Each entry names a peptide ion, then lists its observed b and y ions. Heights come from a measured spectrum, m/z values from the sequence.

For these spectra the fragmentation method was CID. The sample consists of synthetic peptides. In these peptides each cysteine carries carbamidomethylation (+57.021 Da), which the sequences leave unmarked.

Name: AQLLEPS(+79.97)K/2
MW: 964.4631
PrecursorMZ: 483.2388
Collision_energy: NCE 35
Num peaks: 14
200.103 84 b2
313.187 78 b3
314.111 14 y2
327.149 2 y5(2+)
383.691 2 y6(2+)
411.164 63 y3
426.271 46 b4
447.720 9 y7(2+)
540.207 12 y4
555.314 64 b5
652.366 4 b6
653.291 70 y5
766.375 100 y6
819.365 2 b7

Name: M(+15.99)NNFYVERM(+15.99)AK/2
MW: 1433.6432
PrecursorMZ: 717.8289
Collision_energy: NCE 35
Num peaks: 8
521.286 3 y4
523.197 2 b4
587.290 1 y9(2+)
644.776 1 b10(2+)
650.329 2 y5
686.260 100 b5
749.397 2 y6
912.461 3 y7

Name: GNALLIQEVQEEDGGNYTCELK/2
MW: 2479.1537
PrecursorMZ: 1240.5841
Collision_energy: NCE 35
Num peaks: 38
356.193 1 b4
389.239 3 y3
469.277 9 b5
549.270 24 y4
582.361 19 b6
643.272 1 y11(2+)
650.318 42 y5
710.420 11 b7
813.381 40 y6
821.357 7 y14(2+)
839.462 16 b8
885.878 2 y15(2+)
927.424 31 y7
938.531 52 b9
949.907 4 y16(2+)
984.445 35 y8
1006.449 8 y17(2+)
1041.467 95 y9
1062.991 10 y18(2+)
1066.589 34 b10
1119.533 9 y19(2+)
1155.052 3 y20(2+)
1156.494 82 y10
1195.632 54 b11
1212.073 4 y21(2+)
1285.536 80 y11
1324.674 38 b12
1414.579 100 y12
1439.701 46 b13
1496.723 14 b14
1542.638 87 y13
1553.744 11 b15
1641.706 66 y14
1667.787 16 b16
1770.749 47 y15
1830.850 24 b17
1898.807 49 y16
1931.898 20 b18

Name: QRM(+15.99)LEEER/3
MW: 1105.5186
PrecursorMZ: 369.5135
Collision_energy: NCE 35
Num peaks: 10
175.119 16 y1
273.147 5 b4(2+)
304.162 21 y2
337.668 32 b5(2+)
338.169 11 y5(2+)
432.202 5 b3
433.204 74 y3
489.737 11 y7(2+)
545.286 100 b4
562.247 16 y4

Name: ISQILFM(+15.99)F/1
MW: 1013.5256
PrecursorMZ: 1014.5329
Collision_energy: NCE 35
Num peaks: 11
313.122 7 y2
329.182 8 b3
442.266 17 b4
460.190 26 y3
555.350 31 b5
573.274 33 y4
686.358 22 y5
702.419 68 b6
814.417 23 y6
849.454 100 b7
901.449 3 y7

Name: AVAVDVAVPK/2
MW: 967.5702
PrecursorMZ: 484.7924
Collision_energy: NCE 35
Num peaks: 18
147.113 2 y1
171.113 24 b2
242.150 17 b3
244.166 42 y2
341.218 12 b4
343.234 29 y3
399.740 16 y8(2+)
414.271 4 y4
449.274 3 y9(2+)
456.245 7 b5
513.340 5 y5
555.314 5 b6
626.351 30 b7
628.366 38 y6
725.419 47 b8
727.435 27 y7
798.472 100 y8
822.472 2 b9